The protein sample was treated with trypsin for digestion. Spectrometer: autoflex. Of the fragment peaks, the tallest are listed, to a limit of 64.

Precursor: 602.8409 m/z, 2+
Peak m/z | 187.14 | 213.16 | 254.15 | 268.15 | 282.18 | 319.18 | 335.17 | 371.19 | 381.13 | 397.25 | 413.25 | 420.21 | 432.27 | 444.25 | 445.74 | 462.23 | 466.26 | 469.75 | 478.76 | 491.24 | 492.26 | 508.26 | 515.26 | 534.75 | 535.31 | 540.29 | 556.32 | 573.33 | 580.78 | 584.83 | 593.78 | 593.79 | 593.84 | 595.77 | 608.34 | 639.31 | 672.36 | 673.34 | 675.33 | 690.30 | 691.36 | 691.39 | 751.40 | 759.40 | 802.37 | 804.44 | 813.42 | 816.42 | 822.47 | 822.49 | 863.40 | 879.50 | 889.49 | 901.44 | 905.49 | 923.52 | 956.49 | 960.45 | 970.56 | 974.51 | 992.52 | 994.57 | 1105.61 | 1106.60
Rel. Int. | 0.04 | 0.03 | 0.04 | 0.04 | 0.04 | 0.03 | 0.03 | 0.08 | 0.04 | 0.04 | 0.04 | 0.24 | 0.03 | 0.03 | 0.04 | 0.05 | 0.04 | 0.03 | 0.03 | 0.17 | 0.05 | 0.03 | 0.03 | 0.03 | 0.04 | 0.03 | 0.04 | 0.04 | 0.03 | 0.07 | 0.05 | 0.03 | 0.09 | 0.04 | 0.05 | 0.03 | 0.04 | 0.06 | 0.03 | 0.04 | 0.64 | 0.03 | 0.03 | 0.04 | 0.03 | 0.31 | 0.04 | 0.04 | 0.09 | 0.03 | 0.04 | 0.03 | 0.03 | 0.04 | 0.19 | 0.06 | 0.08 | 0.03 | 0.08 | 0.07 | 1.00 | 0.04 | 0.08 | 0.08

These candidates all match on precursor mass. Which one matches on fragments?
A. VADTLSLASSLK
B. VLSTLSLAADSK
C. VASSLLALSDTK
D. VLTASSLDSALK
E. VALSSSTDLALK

Select B (VLSTLSLAADSK). Compare the matched b and y ions: 1 for A, 8 for B, 1 for C, 3 for D and 1 for E.

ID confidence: 99%
Assignments:
- 213.16: b2
- 282.18: b3-H2O
- 371.19: int. LAAD
- 420.21: y4
- 444.25: y9-H2O^2
- 491.24: y5
- 593.84: precursor-H2O^2
- 673.34: y7-H2O
- 691.36: y7
- 804.44: y8
- 905.49: y9
- 974.51: y10-H2O
- 992.52: y10
- 1105.61: y11